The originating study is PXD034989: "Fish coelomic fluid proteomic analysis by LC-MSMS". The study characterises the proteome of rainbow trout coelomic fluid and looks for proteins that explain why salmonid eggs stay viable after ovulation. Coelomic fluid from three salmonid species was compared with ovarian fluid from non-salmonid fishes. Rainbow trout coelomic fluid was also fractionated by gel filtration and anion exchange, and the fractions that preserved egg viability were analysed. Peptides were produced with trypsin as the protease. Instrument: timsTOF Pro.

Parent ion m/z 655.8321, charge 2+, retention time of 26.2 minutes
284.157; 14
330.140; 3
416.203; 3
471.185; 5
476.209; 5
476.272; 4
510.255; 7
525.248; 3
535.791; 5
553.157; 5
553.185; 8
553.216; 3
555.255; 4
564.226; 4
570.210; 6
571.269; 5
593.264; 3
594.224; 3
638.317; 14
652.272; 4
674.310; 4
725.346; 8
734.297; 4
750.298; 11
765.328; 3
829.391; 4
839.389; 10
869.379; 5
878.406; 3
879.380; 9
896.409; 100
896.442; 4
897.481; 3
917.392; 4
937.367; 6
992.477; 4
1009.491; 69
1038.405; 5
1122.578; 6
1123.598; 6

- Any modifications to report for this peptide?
  No, there is none to report.

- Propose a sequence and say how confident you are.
  STIIGNSQEAYK
How sure: 99%

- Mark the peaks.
  284.157  b3-H2O
330.140  int(NSQ)
510.255  y4
638.317  y5
725.346  y6
839.389  y7
878.406  y8-H2O
879.380  y8-NH3
896.409  y8
992.477  y9-NH3
1009.491  y9
1122.578  y10

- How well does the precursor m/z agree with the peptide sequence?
  Theoretical m/z 655.8330; mass error -1.3 ppm.